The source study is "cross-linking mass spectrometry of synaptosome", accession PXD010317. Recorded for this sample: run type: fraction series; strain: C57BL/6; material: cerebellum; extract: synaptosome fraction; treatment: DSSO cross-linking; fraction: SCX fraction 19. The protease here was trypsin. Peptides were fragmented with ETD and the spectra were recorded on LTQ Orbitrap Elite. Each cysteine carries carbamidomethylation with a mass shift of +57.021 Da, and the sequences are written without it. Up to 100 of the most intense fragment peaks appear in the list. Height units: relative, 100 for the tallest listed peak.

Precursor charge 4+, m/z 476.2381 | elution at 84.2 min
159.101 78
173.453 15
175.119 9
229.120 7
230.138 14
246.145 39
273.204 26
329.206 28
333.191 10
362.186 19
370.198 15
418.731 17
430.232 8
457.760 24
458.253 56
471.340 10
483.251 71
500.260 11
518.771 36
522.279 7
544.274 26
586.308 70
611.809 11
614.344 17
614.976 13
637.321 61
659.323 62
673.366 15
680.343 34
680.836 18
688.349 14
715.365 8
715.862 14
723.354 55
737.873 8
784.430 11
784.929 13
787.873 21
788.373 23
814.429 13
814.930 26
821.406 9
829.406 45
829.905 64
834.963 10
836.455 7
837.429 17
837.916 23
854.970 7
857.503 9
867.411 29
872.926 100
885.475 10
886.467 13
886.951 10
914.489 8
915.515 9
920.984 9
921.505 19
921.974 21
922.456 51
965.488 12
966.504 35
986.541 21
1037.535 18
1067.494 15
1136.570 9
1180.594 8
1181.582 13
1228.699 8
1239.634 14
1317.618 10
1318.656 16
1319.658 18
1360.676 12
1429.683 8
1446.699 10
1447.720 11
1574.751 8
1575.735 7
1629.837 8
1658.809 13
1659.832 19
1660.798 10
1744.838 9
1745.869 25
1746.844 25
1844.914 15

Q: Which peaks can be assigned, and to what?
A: 175.119 [y1], 159.101 [z1], 230.138 [z2], 329.206 [z3], 458.253 [z4], 586.308 [z5], 362.186 [z6²⁺], 836.455 [z7], 418.731 [z7²⁺], 965.488 [z8], 483.251 [z8²⁺], 518.771 [z9²⁺], 611.809 [z10²⁺], 680.343 [z11²⁺], 829.406 [z14²⁺], 246.145 [c2], 430.232 [c4], 544.274 [c5], 867.411 [c7], 1067.494 [c9], 1180.594 [c10], 659.323 [c11²⁺], 1574.751 [c13], 787.873 [c13²⁺], 1744.838 [c15], 872.926 [c15²⁺], 966.504 [z8+H], 1037.535 [z9+H], 1360.676 [z11+H], 1658.809 [z14+H], 788.373 [c13²⁺ M+1], 829.905 [z14²⁺ M+1]

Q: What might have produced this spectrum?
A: DLSPNHWAEIHQEVAR
How sure: 0.99

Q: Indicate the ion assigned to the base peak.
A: m/z 872.926 is assigned as c15²⁺, that is, the first 15 residues (DLSPNHWAEIHQEVA), charge 2+.